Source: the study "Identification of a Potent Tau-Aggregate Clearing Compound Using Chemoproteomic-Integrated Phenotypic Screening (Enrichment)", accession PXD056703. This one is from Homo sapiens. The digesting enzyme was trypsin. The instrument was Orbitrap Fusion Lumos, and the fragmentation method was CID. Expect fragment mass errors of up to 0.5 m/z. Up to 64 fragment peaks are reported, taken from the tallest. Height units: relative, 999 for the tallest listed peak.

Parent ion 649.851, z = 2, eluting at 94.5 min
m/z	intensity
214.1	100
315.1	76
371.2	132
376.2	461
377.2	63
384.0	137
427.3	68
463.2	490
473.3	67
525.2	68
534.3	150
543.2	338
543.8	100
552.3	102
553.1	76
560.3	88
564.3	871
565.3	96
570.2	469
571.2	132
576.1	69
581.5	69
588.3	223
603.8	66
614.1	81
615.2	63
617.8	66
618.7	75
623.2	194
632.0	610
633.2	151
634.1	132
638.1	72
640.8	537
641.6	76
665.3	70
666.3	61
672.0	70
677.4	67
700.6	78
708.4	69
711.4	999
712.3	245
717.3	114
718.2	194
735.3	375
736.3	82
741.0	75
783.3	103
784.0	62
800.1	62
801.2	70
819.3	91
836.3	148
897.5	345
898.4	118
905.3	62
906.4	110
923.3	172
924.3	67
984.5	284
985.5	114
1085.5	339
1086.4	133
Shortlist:
* NVTSWFTSK[TMT6plex] (99%)
Formula: C57[13C]4H92N13[15N]O17
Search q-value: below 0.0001
Source protein: Phosphatidylinositol 3,4,5-trisphosphate 5-phosphatase 2 (INPPL1, O15357)
Organism: Homo sapiens
Order not fixed by the main ion series: N1-V2
Interpreted peaks: y4 (711.4), y3 (564.3), parent-18^2 (640.8), y2 (463.2), b5-18 (570.2), y1 (376.2), b6 (735.3), y5 (897.5), y7 (1085.5), y7^2 (543.2), y6 (984.5), y4+i (712.3), b5 (588.3), b6-17 (718.2), b8 (923.3), y7-18^2 (534.3), b7 (836.3), b4-18 (384.0), y7+i (1086.4), y5+i (898.4), b6-18 (717.3), y6+i (985.5), b8-17 (906.4), b2 (214.1), y3+i (565.3), b7-17 (819.3), a5 (560.3), b6+i (736.3), b3 (315.1), b8+i (924.3), y1+i (377.2), b8-18 (905.3)